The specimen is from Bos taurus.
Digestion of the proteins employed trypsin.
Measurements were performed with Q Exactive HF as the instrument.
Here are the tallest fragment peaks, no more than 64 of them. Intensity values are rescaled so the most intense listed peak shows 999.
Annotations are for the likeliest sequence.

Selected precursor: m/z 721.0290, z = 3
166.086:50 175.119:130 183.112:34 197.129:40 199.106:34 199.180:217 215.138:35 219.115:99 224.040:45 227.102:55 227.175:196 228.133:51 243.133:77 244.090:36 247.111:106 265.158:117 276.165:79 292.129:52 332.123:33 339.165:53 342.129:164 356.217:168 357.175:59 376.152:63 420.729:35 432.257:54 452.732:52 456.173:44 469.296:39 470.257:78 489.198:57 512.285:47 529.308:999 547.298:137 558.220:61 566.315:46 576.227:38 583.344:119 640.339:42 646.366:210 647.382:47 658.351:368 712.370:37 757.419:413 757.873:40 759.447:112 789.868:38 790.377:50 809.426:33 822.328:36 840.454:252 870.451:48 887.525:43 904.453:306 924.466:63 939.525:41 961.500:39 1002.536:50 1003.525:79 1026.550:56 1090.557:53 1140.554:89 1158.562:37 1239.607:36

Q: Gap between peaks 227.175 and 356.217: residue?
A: The gap amounts to 129.042; the matching residue is glutamate (E) at residue mass 129.043.

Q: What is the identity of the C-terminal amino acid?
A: Arginine (R)

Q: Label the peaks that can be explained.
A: y1 (175.119), internal PE-CO (199.106), a2 (199.180), internal LE-CO (215.138), internal VM(ox)-CO (219.115), internal PE (227.102), b2 (227.175), internal LN (228.133), internal LE (243.133), internal VM(ox) (247.111), y5(2+) (265.158), y2 (276.165), internal ELN-H2O (339.165), internal PED (342.129), b3 (356.217), internal ELN (357.175), internal M(ox)VE (376.152), y8-CH4SO(2+) (420.729), y4 (432.257), y8(2+) (452.732), internal NPED (456.173), b4 (469.296), internal LELN (470.257), internal PEDF (489.198), y5-NH3 (512.285), y5 (529.308), b5-NH3 (566.315), internal PEDFS (576.227), b5 (583.344), y6-H2O (640.339), y6 (658.351), y7 (757.419), y14-CH4SO(2+) (757.873), y14(2+) (789.868), y14(2+) iso1 (790.377), y8-CH4SO (840.454), y8 (904.453), b8 (924.466), y9-CH4SO (939.525), y9 (1003.525), y10-CH4SO (1026.550), y10 (1090.557), b10-H2O (1140.554), b10 (1158.562)

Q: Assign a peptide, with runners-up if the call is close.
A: ILELNPEDFSVM(ox)VEPGVTR (90%)
Probably mixed in: YQNEAM(ox)EMM(ox)DQIVSWVR (3+), giving b2 (292.129), y4 (547.298), y5 (646.366), y6 (759.447), y8 (1002.536)